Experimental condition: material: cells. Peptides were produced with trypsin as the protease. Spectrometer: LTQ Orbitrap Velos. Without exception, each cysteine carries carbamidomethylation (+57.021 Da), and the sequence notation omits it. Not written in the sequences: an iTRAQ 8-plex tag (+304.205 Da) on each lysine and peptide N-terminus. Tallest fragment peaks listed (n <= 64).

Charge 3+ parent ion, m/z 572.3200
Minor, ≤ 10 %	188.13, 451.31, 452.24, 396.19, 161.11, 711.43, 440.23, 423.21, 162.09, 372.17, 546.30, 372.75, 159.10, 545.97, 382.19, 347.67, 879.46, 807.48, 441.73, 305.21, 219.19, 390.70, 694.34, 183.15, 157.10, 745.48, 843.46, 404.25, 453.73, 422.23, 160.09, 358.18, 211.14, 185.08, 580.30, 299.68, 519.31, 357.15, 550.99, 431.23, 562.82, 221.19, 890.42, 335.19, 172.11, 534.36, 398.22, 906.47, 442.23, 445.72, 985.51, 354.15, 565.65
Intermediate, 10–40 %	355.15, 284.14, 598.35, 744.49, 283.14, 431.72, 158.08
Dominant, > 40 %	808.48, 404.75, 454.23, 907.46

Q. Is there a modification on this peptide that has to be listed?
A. Yes, as follows: oxidation on M1 and oxidation on M8.

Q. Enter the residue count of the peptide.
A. Peptide length = 9 residues.

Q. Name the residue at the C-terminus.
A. That is lysine (K).

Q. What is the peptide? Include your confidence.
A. M[Oxidation]QNNVPLM[Oxidation]K, secure, 99%

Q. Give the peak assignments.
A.
- int(PL-CO), 183.15
- int(PL), 211.14
- y2 2+, 299.68
- cleaved tag, 305.21
- int(QNN), 357.15
- int(PLM[Oxidation]), 358.18
- y4-CH4SO 2+, 372.75
- y4 2+, 404.75
- y1, 451.31
- b1, 452.24
- prec-CH4SO 3+, 550.99
- b2, 580.30
- y2, 598.35
- b3, 694.34
- y3, 711.43
- y4-CH4SO, 744.49
- y4, 808.48
- b5-CH4SO, 843.46
- a5, 879.46
- b5, 907.46

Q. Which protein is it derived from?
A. Signal recognition particle receptor subunit alpha homolog (PTTT1_LOCUS18805, A0A8J9X5X7), residues 202 to 210.

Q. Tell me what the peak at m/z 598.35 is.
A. Ion y2 is the peak at m/z 598.35: the last 2 residues (MK), charge 1+.

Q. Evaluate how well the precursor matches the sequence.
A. Calc. m/z 572.3195, error +0.8 ppm.

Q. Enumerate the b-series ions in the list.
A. b1, b2, b3 and b5.